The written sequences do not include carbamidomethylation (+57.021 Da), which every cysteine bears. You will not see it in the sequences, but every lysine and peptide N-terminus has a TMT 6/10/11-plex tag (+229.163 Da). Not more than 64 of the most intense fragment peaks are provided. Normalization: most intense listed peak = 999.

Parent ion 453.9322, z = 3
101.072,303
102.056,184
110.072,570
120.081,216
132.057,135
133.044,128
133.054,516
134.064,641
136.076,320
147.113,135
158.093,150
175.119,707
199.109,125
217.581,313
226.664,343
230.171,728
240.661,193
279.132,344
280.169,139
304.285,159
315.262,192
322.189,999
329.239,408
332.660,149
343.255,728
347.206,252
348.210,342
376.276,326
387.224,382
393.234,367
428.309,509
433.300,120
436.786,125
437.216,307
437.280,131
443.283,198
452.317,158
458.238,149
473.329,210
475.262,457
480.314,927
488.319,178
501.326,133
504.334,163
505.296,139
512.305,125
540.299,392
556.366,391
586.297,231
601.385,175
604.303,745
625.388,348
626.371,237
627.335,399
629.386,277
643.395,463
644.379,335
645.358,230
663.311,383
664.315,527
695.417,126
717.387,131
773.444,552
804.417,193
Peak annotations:
- 175.119: y1
- 347.206: y3
- 475.262: y4
- 604.303: y5
- 717.387: y6
- 804.417: y7
- 329.239: b1
- 428.309: b2
- 556.366: b3
- 643.395: b4
- 158.093: y1-17
- 458.238: y4-17
- 586.297: y5-18
- 625.388: b4-18
- 626.371: b4-17
- 101.072: immonium Q
- 102.056: immonium E
- 230.171: cleaved tag
Peptide: VVQSLEQTAR
Assignment confidence: firm, 99%
Chemical formula: C55[13C]4H103N16[15N]O19
Calculated mass: 1358.7721 Da
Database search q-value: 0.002
Precursor neutral mass: 1358.775 Da
Order taken from the database: T8-A9

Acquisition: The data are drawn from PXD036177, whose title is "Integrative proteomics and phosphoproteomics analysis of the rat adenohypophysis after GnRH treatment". The biological material was derived from Rattus norvegicus. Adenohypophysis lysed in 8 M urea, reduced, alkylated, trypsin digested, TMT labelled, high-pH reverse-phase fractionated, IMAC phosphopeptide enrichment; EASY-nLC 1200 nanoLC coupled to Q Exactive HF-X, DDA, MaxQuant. Cleavage enzyme: trypsin. Tandem mass spectra were obtained by HCD.